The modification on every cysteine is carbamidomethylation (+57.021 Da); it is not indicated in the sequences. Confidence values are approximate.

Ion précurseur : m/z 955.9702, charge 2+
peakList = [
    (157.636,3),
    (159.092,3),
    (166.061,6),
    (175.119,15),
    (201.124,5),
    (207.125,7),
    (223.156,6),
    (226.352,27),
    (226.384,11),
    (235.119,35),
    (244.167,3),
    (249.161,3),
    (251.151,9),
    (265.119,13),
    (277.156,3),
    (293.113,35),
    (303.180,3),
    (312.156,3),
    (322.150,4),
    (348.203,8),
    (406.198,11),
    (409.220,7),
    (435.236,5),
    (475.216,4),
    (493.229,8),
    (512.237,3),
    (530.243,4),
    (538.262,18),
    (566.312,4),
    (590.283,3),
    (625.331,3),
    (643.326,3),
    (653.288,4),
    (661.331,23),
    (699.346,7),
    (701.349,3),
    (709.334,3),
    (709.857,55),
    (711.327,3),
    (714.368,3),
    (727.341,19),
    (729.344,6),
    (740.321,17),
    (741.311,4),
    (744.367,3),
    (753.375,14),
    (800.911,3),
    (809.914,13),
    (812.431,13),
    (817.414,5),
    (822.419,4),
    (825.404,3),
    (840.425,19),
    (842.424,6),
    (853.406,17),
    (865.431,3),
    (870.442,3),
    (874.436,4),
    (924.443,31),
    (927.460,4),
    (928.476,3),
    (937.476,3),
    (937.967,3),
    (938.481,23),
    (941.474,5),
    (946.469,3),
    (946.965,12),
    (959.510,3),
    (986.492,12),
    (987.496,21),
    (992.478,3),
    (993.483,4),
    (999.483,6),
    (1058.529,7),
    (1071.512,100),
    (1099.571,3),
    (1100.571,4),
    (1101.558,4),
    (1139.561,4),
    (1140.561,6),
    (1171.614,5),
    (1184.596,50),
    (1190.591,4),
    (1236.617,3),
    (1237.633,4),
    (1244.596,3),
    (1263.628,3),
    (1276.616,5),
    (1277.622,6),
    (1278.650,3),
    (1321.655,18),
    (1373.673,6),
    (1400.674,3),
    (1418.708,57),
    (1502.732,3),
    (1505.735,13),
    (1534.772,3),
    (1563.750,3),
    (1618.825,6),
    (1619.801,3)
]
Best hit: YELSPHIFALSDEAYR (99%)
Calculated monoisotopic mass: 1909.9210 Da
Bond coverage: 14 of 15
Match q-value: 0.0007
Observed mass: 1909.926 Da
Peptide ends: one end was not made by the enzyme
Residues whose order the peaks leave open: A14-Y15
Annotated peaks: 175.12 (y1), 409.22 (y3), 538.26 (y4), 653.29 (y5), 740.32 (y6), 853.41 (y7), 924.44 (y8), 1071.51 (y9), 1184.60 (y10), 1321.66 (y11), 661.33 (y11²⁺), 1418.71 (y12), 709.86 (y12²⁺), 1505.74 (y13), 753.38 (y13²⁺), 1618.83 (y14), 809.91 (y14²⁺), 874.44 (y15²⁺), 293.11 (b2), 406.20 (b3), 493.23 (b4), 590.28 (b5), 727.34 (b6), 840.43 (b7), 987.50 (b8), 1058.53 (b9), 1171.61 (b10), 1373.67 (b12), 701.35 (y12-NH3²⁺), 744.37 (y13-H2O²⁺), 800.91 (y14-H2O²⁺), 865.43 (y15-H2O²⁺), 475.22 (b4-H2O), 709.33 (b6-H2O), 822.42 (b7-H2O), 265.12 (a2), 699.35 (a6), 812.43 (a7), 946.97 (prec-H2O²⁺), 201.12 (int LS), 207.13 (int PH-CO), 223.16 (int HI-CO), 235.12 (int PH), 251.15 (int HI), 322.15 (int SPH), 348.20 (int PHI), 435.24 (int LSPH), 566.31 (int PHIFA)

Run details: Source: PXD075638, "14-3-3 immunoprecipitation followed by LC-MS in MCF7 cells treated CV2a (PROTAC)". In terms of species, the sample is from Homo sapiens. The study tests whether a molecular glue-based PROTAC (CV2a), linking a 14-3-3/ERα stabilizer to a VHL ligand, stabilizes the 14-3-3/ERα complex in cells. MCF7 cells were treated with vehicle (DMSO) or 10 µM CV2a for 6 or 24 h, and endogenous 14-3-3 was immunoprecipitated and its interactors were profiled by label-free LC-MS/MS. Pan-14-3-3 antibody immunoprecipitation from 1 mg lysate on protein A/G magnetic beads, on-bead trypsin digestion, C18 desalting; nanoLC C18 50 cm, 68 min gradient, Orbitrap Exploris 480, DDA HCD positive mode. The sample: strain: MCF7; material: cells; extract: pan-14-3-3 immunoprecipitation. Digestion: trypsin. Fragmentation was carried out by HCD, with Orbitrap Exploris 480 as the instrument.